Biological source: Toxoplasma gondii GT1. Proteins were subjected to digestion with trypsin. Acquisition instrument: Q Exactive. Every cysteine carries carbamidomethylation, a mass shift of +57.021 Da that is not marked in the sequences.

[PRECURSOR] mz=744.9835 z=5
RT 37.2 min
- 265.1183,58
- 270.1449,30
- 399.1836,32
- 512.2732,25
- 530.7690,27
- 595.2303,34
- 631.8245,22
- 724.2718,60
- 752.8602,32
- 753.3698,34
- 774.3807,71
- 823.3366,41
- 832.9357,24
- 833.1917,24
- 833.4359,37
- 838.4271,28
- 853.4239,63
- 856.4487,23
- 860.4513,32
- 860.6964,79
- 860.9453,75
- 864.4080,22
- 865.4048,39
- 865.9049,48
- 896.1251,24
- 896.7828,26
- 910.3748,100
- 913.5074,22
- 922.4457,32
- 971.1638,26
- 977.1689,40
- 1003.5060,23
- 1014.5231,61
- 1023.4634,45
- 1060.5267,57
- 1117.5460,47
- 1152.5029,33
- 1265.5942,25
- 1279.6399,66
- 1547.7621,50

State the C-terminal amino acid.
Lysine (K).

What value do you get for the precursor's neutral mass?
Applying (m/z − 1.00728) × 5 yields 3719.881 Da.

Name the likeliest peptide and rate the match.
TYQSTVLELKPVQGGDESIKPGKLELSVECCQK, 99%

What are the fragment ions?
y7 910.3748; y13++ 774.3807; y23++ 1279.6399; y23+++ 853.4239; y27+++ 1014.5231; y5 724.2718; b2 265.1183; y18++ 1060.5267; y13 1547.7621; y20++ 1117.5460; y8 1023.4634; y6 823.3366; y4 595.2303; y9 1152.5029; b8 922.4457; y14++ 838.4271; y10 1265.5942; y24+++ 896.1251